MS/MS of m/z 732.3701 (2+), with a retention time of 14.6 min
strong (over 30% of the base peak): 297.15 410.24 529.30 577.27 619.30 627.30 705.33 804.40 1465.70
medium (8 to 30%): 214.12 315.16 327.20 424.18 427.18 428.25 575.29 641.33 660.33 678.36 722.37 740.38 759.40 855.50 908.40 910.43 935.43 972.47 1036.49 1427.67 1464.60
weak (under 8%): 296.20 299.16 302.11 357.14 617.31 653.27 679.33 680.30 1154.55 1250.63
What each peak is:
| m/z | ion |
|---|---|
| 577.27 | y5 |
| 705.33 | y6 |
| 804.40 | y7 |
| 935.43 | y8 |
| 1036.49 | y9 |
| 575.29 | y10++ |
| 1250.63 | y11 |
| 214.12 | b2 |
| 315.16 | b3 |
| 428.25 | b4 |
| 529.30 | b5 |
| 660.33 | b6 |
| 759.40 | b7 |
| 297.15 | b3-H2O |
| 410.24 | b4-H2O |
Sequences that fit: {"NVTITMVQPGTM[Oxidation]R": "98%"}
Formula: C60H106N18O20S2; Error: -1.1 ppm; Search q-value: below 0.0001; Protein match: Uncharacterized oxidoreductase YNL181W (PBR1, P53878); Species: Saccharomyces cerevisiae

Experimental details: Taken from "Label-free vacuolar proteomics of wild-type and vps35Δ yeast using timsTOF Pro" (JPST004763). This one is from Saccharomyces cerevisiae. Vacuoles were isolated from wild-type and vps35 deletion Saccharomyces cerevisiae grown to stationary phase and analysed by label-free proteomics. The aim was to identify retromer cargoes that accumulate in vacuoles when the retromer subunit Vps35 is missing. The peptides result from digestion with trypsin. Instrument for these spectra: timsTOF Pro.